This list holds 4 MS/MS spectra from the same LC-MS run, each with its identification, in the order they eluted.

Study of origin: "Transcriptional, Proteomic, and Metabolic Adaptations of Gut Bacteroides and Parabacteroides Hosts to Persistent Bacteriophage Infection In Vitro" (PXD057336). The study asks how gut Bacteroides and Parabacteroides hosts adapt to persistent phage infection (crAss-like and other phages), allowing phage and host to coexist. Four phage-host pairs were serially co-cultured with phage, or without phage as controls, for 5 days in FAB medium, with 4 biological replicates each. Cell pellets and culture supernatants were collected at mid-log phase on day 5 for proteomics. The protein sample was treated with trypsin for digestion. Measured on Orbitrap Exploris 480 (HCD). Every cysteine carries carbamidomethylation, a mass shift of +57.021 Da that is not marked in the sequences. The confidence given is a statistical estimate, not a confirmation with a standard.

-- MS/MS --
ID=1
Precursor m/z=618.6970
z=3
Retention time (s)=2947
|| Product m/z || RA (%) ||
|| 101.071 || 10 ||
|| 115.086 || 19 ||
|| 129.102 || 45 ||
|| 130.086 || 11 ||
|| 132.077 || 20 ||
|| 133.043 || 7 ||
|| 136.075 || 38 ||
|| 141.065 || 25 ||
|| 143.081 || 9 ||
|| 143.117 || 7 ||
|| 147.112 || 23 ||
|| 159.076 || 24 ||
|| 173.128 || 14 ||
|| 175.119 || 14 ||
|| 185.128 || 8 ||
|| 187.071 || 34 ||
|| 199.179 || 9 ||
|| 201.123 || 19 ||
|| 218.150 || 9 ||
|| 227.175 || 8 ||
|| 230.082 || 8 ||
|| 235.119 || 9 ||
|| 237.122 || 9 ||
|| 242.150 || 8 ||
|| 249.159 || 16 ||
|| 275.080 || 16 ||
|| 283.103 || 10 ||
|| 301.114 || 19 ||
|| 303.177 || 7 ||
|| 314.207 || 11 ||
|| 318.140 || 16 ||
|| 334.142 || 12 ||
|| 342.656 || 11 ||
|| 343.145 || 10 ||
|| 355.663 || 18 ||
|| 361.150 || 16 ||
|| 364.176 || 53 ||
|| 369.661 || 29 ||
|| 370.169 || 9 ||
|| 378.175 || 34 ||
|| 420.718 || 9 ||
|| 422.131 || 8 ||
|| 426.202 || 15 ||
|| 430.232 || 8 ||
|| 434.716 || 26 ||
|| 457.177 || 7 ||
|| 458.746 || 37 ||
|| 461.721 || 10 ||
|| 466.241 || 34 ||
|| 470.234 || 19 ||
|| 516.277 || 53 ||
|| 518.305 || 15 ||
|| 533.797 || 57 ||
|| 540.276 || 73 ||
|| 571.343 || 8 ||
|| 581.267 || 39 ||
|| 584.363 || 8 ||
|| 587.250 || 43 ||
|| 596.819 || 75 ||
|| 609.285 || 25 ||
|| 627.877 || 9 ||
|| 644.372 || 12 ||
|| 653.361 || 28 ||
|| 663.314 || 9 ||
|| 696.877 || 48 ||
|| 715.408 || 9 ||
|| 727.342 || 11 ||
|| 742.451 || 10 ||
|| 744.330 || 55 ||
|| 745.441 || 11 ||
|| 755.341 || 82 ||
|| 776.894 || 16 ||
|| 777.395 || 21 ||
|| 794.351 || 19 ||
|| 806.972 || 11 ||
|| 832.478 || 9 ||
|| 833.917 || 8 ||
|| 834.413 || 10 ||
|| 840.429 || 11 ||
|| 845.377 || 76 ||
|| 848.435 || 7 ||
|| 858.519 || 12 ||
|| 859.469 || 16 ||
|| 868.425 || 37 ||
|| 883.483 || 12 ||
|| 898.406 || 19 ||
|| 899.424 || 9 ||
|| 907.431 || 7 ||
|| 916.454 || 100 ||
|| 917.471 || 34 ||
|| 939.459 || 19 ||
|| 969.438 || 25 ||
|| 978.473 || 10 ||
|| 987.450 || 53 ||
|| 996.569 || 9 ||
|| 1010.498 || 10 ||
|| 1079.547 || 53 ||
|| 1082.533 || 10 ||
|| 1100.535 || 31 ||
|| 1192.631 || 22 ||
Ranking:
  AAVETKSPVILQVSKGAR (90%)
Precursor mass error: -2.3 ppm
Observed mass: 1853.069 Da
Order not shown by the fragments: T5-K6, P8-V9, L11-V13, S14-K15, G16-A17
Ions assigned: 101.071 is Imm-Q; 115.086 is a2; 143.081 is b2; 175.119 is y1; 242.150 is b3; 303.177 is y3; 518.305 is y5; 571.343 is y16³⁺; 584.363 is y11²⁺; 627.877 is y12²⁺; 742.451 is y14²⁺; 806.972 is y15²⁺; 858.519 is y8; 883.483 is b9; 996.569 is b10
Apparently also in the isolation window: NSDRNPALAATYDYQR, 3+, precursor 618.96. Ions: 466.241 is y3; 581.267 is y4; 587.250 is b5; 744.330 is y5; 755.341 is b7; 845.377 is y6; 868.425 is b8; 939.459 is b9; 987.450 is y8; 1010.498 is b10; 1100.535 is y9

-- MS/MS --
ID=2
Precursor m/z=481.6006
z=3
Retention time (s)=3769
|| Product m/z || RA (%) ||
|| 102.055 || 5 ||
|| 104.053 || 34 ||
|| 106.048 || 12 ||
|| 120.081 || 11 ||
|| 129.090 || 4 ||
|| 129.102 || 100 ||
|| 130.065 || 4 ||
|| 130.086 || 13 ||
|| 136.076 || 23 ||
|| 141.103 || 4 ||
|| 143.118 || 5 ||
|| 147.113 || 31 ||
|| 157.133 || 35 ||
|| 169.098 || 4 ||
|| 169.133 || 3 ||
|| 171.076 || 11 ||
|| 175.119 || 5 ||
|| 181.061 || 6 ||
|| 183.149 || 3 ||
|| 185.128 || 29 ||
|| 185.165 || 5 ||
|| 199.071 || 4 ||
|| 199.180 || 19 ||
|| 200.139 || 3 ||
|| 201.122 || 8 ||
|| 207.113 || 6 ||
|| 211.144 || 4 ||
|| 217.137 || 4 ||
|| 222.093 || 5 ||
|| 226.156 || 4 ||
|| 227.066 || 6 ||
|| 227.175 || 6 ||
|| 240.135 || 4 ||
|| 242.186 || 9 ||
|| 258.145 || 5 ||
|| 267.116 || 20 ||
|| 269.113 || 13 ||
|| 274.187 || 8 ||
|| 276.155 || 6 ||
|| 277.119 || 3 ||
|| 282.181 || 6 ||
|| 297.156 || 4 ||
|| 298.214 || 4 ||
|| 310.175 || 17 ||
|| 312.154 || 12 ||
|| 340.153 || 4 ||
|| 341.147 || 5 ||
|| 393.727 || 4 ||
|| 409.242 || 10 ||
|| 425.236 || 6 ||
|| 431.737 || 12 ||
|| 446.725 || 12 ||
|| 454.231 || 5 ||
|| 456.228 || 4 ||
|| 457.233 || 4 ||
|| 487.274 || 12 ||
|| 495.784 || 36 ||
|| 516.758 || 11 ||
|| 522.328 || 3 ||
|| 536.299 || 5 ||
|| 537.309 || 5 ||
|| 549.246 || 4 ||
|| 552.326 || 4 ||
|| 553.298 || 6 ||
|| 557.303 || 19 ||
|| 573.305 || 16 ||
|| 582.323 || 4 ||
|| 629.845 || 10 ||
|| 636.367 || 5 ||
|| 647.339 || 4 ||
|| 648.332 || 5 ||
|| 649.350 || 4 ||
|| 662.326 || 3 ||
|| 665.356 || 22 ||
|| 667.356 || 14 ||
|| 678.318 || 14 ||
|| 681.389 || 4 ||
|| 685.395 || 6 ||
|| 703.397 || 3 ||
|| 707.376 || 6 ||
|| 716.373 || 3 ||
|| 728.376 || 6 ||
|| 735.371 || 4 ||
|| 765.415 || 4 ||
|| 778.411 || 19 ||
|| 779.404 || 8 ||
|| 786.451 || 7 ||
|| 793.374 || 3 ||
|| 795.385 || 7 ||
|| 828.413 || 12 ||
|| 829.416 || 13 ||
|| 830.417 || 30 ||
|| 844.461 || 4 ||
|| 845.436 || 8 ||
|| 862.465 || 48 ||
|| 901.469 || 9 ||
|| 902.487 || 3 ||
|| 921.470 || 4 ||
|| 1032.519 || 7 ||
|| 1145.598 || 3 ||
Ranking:
  IAILMDTKGPEVR (90%)
Precursor mass error: -11.3 ppm
Observed mass: 1441.780 Da
Order not shown by the fragments: G9-E11
Ions assigned: 102.055 is Imm-E; 104.053 is Imm-M; 157.133 is a2; 175.119 is y1; 185.128 is b2; 274.187 is y2; 298.214 is b3; 393.727 is y7²⁺; 516.758 is y9²⁺; 557.303 is y5; 573.305 is y10²⁺; 629.845 is y11²⁺; 665.356 is y12²⁺; 685.395 is y6; 786.451 is y7; 901.469 is y8; 1032.519 is y9; 1145.598 is y10

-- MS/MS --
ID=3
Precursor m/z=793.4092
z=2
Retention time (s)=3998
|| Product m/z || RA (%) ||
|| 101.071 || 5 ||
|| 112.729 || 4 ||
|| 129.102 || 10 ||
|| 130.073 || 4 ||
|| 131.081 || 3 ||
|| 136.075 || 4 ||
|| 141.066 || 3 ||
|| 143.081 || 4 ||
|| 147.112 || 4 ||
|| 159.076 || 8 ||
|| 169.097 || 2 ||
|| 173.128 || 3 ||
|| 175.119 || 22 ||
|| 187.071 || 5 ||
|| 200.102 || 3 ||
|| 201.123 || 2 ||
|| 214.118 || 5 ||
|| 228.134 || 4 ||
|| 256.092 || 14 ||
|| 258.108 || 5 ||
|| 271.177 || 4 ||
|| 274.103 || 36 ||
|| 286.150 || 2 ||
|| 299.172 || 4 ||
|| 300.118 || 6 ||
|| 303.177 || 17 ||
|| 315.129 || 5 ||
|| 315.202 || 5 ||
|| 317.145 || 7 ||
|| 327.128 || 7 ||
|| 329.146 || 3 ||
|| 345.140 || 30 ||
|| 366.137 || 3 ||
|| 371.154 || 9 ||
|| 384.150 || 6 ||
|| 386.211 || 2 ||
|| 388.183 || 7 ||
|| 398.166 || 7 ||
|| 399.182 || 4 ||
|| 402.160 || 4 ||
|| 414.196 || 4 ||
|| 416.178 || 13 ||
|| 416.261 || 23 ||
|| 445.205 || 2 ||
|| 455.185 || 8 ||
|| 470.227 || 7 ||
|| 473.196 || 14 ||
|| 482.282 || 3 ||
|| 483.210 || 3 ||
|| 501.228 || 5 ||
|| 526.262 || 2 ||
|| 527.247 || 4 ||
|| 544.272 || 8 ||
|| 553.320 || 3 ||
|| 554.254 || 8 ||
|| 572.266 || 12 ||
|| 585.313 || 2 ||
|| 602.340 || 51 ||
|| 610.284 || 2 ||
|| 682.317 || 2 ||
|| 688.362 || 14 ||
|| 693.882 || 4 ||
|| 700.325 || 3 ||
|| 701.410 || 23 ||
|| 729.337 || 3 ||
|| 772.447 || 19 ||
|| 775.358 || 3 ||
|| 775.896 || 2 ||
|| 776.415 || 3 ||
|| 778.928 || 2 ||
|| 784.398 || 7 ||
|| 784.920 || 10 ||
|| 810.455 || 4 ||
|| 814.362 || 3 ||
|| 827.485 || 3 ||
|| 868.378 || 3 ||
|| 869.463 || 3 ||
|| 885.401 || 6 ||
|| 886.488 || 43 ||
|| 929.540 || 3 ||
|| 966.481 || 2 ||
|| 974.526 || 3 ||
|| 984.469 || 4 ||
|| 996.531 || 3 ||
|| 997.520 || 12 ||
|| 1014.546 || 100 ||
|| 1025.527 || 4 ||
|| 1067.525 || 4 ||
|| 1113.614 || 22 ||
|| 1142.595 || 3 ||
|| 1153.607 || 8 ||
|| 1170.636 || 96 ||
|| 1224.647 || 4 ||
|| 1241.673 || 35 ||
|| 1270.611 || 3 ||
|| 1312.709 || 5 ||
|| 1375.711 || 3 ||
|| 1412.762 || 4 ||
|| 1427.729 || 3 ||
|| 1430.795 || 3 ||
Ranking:
  ASDAAGVQNAVWLQR (99%)
Precursor mass error: +1.9 ppm
Organism: Bacteroides intestinalis
Observed mass: 1584.804 Da
Order not shown by the fragments: A1-S2
Ions assigned: 101.071 is Imm-Q; 131.081 is a2; 141.066 is b2-H2O; 143.081 is internal-AA; 159.076 is b2; 175.119 is y1; 187.071 is internal-DA; 200.102 is internal-AAG; 228.134 is internal-VQ; 256.092 is b3-H2O; 258.108 is internal-DAA; 274.103 is b3; 286.150 is y2-NH3; 299.172 is internal-AAGV; 303.177 is y2; 315.129 is internal-DAAG; 317.145 is a4; 327.128 is b4-H2O; 345.140 is b4; 388.183 is a5; 398.166 is b5-H2O; 416.178 is b5; 416.261 is y3; 445.205 is a6; 455.185 is b6-H2O; 473.196 is b6; 544.272 is a7; 554.254 is b7-H2O; 572.266 is b7; 585.313 is y4-NH3; 602.340 is y4; 682.317 is b8-H2O; 700.325 is b8; 701.410 is y5; 772.447 is y6; 784.398 is precursor-H2O²⁺; 814.362 is b9; 868.378 is b10-NH3; 869.463 is y7-NH3; 885.401 is b10; 886.488 is y7; 984.469 is b11; 997.520 is y8-NH3; 1014.546 is y8; 1113.614 is y9; 1153.607 is y10-NH3; 1170.636 is y10; 1224.647 is y11-NH3; 1241.673 is y11; 1312.709 is y12; 1427.729 is y13

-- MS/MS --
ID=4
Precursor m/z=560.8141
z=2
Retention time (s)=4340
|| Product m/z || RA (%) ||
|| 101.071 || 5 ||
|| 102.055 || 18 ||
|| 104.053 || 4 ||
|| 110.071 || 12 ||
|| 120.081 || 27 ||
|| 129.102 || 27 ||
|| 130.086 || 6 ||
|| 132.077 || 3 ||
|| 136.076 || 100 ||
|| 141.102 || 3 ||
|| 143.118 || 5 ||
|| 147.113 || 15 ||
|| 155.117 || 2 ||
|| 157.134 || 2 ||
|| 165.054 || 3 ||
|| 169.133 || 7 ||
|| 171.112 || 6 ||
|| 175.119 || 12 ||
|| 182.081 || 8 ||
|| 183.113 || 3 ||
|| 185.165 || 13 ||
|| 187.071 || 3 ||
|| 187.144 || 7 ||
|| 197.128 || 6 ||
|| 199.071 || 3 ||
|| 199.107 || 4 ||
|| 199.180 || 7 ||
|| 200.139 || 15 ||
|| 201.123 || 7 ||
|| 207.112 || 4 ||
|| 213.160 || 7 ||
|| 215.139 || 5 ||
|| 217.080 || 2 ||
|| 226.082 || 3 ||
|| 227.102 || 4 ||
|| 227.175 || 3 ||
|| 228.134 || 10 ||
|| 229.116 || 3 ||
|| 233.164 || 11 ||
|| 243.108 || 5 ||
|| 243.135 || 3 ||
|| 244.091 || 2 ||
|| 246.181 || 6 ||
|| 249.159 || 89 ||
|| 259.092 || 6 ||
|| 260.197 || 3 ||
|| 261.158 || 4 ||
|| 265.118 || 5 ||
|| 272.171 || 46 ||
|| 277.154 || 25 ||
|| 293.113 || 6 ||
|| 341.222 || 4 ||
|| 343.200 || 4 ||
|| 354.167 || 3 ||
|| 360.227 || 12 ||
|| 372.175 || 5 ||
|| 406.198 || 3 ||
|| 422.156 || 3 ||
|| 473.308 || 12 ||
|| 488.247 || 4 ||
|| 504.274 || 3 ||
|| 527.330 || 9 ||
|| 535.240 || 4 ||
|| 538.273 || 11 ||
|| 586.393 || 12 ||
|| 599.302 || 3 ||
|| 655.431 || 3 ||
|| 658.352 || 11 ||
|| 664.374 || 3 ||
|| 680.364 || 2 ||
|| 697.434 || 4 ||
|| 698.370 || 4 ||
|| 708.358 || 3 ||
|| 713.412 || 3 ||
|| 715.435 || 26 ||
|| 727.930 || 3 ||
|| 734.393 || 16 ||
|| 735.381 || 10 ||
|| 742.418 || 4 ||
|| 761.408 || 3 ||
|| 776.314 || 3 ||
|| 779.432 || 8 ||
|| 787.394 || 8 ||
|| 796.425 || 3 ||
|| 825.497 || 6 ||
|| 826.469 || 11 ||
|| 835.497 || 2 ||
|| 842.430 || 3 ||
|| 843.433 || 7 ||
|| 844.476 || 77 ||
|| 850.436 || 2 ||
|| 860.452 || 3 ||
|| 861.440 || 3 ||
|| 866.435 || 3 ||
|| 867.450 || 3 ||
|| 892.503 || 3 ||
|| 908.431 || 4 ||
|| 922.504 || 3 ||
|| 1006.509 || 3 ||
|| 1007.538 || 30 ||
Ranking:
  LYEELLNVK (99%)
Precursor mass error: -3.5 ppm
Observed mass: 1119.614 Da
Order not shown by the fragments: none
Ions assigned: 102.055 is Imm-E; 129.102 is y1-H2O; 130.086 is y1-NH3; 136.076 is Imm-Y; 147.113 is y1; 199.180 is internal-LL-CO; 200.139 is internal-LN-CO; 215.139 is internal-EL-CO; 227.175 is internal-LL; 228.134 is internal-LN; 243.135 is internal-EL; 246.181 is y2; 249.159 is a2; 259.092 is internal-EE; 265.118 is internal-YE-CO; 277.154 is b2; 293.113 is internal-YE; 343.200 is y3-NH3; 354.167 is internal-EEL-H2O; 360.227 is y3; 372.175 is internal-EEL; 406.198 is b3; 422.156 is internal-YEE; 473.308 is y4; 504.274 is y8²⁺; 535.240 is b4; 586.393 is y5; 715.435 is y6; 761.408 is b6; 826.469 is y7-H2O; 844.476 is y7; 1007.538 is y8